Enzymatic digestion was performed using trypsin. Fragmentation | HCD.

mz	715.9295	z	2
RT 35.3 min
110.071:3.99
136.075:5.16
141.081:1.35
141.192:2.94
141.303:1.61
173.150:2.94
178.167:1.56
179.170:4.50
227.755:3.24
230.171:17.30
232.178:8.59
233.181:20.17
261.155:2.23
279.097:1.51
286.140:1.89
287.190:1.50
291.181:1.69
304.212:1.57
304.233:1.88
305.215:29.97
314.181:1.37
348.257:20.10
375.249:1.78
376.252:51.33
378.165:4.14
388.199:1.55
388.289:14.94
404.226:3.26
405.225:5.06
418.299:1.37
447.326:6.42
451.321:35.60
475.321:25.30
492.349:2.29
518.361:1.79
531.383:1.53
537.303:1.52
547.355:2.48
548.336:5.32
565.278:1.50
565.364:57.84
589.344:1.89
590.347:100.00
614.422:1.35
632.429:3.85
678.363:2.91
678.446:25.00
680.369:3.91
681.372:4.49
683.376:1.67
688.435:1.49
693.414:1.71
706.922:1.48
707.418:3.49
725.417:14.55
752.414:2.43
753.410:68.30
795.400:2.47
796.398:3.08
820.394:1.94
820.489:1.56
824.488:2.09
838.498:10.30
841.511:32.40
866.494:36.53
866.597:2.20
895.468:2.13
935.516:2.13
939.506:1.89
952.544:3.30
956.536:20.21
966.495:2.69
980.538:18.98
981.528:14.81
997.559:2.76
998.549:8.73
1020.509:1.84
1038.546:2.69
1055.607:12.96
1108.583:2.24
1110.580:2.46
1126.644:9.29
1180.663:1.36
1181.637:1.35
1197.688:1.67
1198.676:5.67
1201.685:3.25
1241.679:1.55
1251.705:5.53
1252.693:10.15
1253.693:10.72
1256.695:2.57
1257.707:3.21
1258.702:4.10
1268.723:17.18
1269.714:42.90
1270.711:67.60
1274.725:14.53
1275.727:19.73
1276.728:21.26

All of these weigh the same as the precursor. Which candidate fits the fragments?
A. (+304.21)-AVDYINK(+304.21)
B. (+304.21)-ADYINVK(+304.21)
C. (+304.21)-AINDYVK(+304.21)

(A)
How many b and y ions match? 12 for A, 4 for B and 4 for C.

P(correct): 99%
Assigned peaks:
- imm(Y), 136.075
- int DY, 279.097
- cleaved tag, 305.215
- a1, 348.257
- b1, 376.252
- int VDY, 378.165
- a2, 447.326
- y1, 451.321
- b2, 475.321
- y2-H2O, 547.355
- y2-NH3, 548.336
- y2, 565.364
- b3, 590.347
- y3, 678.446
- prec-H2O++, 706.922
- prec-NH3++, 707.418
- a4, 725.417
- b4, 753.410
- y4-NH3, 824.488
- a5, 838.498
- y4, 841.511
- b5, 866.494
- y5-NH3, 939.506
- a6, 952.544
- y5, 956.536
- b6, 980.538
- y6, 1055.607